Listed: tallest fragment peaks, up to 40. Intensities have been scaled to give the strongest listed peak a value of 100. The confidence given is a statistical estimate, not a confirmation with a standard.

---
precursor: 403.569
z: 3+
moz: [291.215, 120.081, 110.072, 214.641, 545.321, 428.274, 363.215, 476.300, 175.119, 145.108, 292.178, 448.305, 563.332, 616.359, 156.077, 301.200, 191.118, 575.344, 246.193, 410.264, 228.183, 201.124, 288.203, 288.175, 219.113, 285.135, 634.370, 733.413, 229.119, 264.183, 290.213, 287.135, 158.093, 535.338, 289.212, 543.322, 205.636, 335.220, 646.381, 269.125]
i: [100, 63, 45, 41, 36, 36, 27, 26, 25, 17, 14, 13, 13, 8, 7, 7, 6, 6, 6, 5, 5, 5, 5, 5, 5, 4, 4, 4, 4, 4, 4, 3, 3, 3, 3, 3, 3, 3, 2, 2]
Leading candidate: [iTRAQ4plex]-FALSAFHK[iTRAQ4plex]
Probability: 90%
Close rivals: none
Mods: an iTRAQ 4-plex tag on the N-terminus and an iTRAQ 4-plex tag on K8
Molecular formula: C53[13C]6H89N13[15N]2O12
Calculated mass: 1207.6957 Da
Cleavages seen: 7 of 7
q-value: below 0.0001
From protein: Cystatin E2 (Cstdc2, Q9D264)
Residues: 43-50
Species: Mus musculus
Measured neutral mass: 1207.685 Da
Peak labels: H immonium = 110.072; F immonium = 120.081; cleaved tag = 145.108; AF-CO internal = 191.118; LS internal = 201.124; y2++ = 214.641; AF internal = 219.113; a1+ = 264.183; FH internal = 285.135; y3++ = 288.175; y1+ = 291.215; b1+ = 292.178; a2+ = 335.220; b2+ = 363.215; y2-H2O+ = 410.264; y2+ = 428.274; a3+ = 448.305; b3+ = 476.300; a4+ = 535.338; b4-H2O+ = 545.321; b4+ = 563.332; y3+ = 575.344; b5-H2O+ = 616.359; b5+ = 634.370; y4+ = 646.381; y5+ = 733.413

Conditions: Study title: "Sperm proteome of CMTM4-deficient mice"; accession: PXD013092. The biological material was derived from Mus musculus. The sample: material: sperm; itraq mix: Cmtm4 knockout and wild type. Proteins were cut into peptides with trypsin. Instrument of acquisition: Q Exactive.